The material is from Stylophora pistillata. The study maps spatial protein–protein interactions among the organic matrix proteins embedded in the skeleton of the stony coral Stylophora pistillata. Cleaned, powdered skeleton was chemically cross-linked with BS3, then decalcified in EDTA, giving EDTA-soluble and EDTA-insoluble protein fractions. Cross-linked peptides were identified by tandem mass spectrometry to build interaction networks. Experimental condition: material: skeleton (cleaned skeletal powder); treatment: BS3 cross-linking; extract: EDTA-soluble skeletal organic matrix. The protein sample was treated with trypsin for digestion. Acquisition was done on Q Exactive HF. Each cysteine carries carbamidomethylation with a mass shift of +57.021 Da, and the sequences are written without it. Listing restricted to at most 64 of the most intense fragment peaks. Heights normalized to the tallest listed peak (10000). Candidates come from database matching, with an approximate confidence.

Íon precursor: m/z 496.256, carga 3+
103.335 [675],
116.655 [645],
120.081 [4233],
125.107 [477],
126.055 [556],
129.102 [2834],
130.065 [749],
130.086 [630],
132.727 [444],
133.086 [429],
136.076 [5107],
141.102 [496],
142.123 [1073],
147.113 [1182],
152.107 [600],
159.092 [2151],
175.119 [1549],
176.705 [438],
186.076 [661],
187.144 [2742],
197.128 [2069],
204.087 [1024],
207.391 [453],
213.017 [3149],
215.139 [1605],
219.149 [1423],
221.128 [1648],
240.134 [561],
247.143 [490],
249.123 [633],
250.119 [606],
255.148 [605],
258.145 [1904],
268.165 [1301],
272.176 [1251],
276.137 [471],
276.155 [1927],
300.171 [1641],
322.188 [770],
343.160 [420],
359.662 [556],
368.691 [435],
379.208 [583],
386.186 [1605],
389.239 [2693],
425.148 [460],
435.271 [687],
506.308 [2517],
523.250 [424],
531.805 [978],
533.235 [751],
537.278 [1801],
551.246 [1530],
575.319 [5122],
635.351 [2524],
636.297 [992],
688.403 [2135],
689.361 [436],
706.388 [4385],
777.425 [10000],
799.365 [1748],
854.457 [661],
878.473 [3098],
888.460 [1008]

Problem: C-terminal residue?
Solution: Lysine (K)

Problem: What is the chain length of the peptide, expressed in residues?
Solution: 12 amino acid residues.

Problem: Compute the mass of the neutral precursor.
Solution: Result 1485.746 Da; calc: (m/z − 1.00728) × 3.

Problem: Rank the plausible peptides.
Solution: TFKGN(+0.98)SYLWLEK
Chance of being right: 95%
Runners-up: none found

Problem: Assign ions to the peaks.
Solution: imm(F) at 120.081, y1-H2O at 129.102, y1-NH3 at 130.086, imm(Y) at 136.076, y1 at 147.113, imm(W) at 159.092, a2 at 221.128, b2 at 249.123, y2-H2O at 258.145, y2 at 276.155, y3 at 389.239, y4 at 575.319, b6 at 636.297, y5 at 688.403, b7 at 799.365

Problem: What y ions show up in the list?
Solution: y1, y2, y3, y4 and y5.

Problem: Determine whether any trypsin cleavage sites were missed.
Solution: The number of missed sites is 1: after K3.

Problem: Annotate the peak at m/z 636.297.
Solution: At m/z 636.297 the ion is b6, which denotes the first 6 residues (TFKGNS), charge 1+.

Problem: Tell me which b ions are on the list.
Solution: b2, b6 and b7.